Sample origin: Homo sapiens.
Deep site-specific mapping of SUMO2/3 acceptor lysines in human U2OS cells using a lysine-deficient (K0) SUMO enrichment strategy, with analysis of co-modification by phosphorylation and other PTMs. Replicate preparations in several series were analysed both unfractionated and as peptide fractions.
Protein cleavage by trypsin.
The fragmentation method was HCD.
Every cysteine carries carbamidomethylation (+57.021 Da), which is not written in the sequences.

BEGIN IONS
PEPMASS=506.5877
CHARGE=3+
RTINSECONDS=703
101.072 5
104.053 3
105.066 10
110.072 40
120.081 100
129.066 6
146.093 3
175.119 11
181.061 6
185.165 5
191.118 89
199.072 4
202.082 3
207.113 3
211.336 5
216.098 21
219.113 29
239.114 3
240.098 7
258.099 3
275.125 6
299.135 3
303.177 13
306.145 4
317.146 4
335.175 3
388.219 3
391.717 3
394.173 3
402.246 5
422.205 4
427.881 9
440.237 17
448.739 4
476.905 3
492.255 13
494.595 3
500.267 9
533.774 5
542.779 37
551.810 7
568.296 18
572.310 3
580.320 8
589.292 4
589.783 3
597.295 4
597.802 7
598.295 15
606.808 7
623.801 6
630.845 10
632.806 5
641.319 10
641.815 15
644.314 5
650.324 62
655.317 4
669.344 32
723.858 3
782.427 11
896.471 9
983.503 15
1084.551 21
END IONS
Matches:
1) AFSQTSNLTQHQR (99%)
Modifications: none
Molecular formula: C63H100N22O22
Precursor error: +2.0 ppm
Matched intensity: 80%
Protein: Zinc finger protein 471 (ZNF471, Q9BX82)
Position in protein: 551-563
Organism: Homo sapiens
Neutral mass: 1516.741 Da
Peak assignments:
* 101.072 = imm. Q
* 110.072 = imm. H
* 120.081 = imm. F
* 175.119 = y(1)
* 191.118 = a(2)
* 202.082 = int SN
* 216.098 = int SQ
* 219.113 = b(2)
* 299.135 = int SQT-H2O
* 303.177 = y(2)
* 306.145 = b(3)
* 317.146 = int SQT
* 335.175 = y(5)++
* 391.717 = y(6)++
* 440.237 = y(3)
* 448.739 = y(7)++
* 492.255 = y(8)++
* 533.774 = y(9)-H2O++
* 542.779 = y(9)++
* 568.296 = y(4)
* 597.802 = y(10)-H2O++
* 598.295 = y(10)-NH3++
* 606.808 = y(10)++
* 641.319 = y(11)-H2O++
* 641.815 = y(11)-NH3++
* 650.324 = y(11)++
* 669.344 = y(5)
* 723.858 = y(12)++
* 782.427 = y(6)
* 896.471 = y(7)
* 983.503 = y(8)
* 1084.551 = y(9)